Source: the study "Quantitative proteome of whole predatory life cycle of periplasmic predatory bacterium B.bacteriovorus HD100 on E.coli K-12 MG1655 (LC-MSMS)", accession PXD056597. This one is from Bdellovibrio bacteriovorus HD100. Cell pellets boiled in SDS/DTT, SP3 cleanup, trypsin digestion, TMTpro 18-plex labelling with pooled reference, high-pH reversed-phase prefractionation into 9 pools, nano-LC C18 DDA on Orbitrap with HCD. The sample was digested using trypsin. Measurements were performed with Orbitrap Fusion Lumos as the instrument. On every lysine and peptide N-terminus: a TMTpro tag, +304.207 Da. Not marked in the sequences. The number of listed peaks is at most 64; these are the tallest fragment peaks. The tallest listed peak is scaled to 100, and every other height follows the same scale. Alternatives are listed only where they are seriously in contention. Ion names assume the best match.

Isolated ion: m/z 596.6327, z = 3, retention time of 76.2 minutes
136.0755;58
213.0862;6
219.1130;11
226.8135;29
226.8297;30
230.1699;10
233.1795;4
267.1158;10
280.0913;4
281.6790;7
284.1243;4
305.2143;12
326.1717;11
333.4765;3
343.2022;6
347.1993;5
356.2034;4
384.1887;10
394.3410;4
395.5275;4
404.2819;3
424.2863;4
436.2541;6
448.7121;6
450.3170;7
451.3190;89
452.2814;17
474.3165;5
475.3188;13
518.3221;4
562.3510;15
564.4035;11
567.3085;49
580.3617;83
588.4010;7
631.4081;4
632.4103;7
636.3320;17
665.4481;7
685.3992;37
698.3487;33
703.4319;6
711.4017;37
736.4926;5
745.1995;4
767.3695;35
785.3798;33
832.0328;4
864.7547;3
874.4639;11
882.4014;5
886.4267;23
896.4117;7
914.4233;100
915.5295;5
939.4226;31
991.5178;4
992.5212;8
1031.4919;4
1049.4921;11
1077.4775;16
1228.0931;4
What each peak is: 451.3190 y1, 580.3617 y2, 711.4017 y3, 356.2034 y3^2, 874.4639 y4, 452.2814 b1, 567.3085 b2, 698.3487 b3, 785.3798 b4, 914.4233 b5, 1077.4775 b6, 562.3510 y2-H2O, 281.6790 y2-H2O^2, 347.1993 y3-H2O^2, 767.3695 b4-H2O, 896.4117 b5-H2O, 424.2863 a1, 886.4267 a5, 1049.4921 a6, 136.0755 immonium Y, 305.2143 tag ion
Assignment: FDMSEYMEK, 99%
Mods: only the fixed ones
Precursor error: -0.2 ppm
Bond coverage: 8 of 8
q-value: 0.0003
Protein: ATP-dependent Clp protease subunit (clpA, Q6MNG8)
Location: 532-540